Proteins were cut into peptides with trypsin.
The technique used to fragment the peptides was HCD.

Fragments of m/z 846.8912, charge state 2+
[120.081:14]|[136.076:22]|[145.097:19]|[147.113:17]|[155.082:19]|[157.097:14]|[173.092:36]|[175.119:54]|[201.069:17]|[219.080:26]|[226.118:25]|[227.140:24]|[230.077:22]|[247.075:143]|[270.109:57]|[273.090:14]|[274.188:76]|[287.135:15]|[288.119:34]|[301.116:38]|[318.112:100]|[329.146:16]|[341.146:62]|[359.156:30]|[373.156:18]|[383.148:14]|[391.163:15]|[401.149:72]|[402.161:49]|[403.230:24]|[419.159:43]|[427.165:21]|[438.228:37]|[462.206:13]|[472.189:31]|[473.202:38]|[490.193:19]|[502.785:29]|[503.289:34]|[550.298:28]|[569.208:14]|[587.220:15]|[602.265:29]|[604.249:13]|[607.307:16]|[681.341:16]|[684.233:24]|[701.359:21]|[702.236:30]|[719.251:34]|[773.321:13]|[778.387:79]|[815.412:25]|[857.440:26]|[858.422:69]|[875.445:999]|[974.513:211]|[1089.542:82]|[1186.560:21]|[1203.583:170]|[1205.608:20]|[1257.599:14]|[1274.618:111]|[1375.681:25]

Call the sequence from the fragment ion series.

Precursor at m/z 846.8912 and 2+, hence neutral mass 1691.768 Da.

Start at 19.018 (water plus a proton) and follow the y series from the C-terminus:
y1 175.119: +156.101 = R
y2 274.188: +99.069 = V
y3 403.230: +129.042 = E
y4 550.298: +147.068 = F
y5 681.341: +131.043 = M
y6 778.387: +97.046 = P
y7 875.445: +97.058 = P
y8 974.513: +99.068 = V
y9 1089.542: +115.029 = D
y10 1203.583: +114.041 = N
y11 1274.618: +71.035 = A
y12 1375.681: +101.063 = T
Spacing between the final y ion and MH+: 317.09 = an unresolved gap

The b ladder begins at 1.007 (a proton) and is read from the N-terminus:
b2 247.075: +246.068 = a mass that would fit D + M
b3 318.112: +71.037 = A
b4 419.159: +101.047 = T
b5 490.193: +71.034 = A

These steps get as far as <gap 246.068>ATANDVPPMFEVR, leaving the gaps open.

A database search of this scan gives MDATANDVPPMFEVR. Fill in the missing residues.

Gap 246.068 -> MD (246.067)
Calculated mass 1691.765 Da; observed 1691.768 Da.

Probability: 99%
Ion assignments: 875.445 y7, 974.513 y8, 1203.583 y10, 247.075 b2, 1274.618 y11, 318.112 b3, 1089.542 y9, 778.387 y6, 274.188 y2, 401.149 b4-18, 858.422 y7-17, 270.109 int(DAT-18), 175.119 y1, 402.161 int(TAND), 419.159 b4, 301.116 int(AND), 438.228 y7^2+, 173.092 int(AT), 288.119 int(DAT), 472.189 b5-18, 359.156 int(DATA), 702.236 b7-17, 602.265 int(PPMFE), 550.298 y4, 219.080 a2, 857.440 y7-18, 1375.681 y12, 403.230 y3, 230.077 int(ND), 1186.560 y10-17, 490.193 b5, 155.082 int(AT-18), 145.097 int(AT-28), 681.341 y5, 329.146 int(NDV), 587.220 b6-17, 287.135 int(TAN), 391.163 a4, 1257.599 y11-17, 120.081 immonium F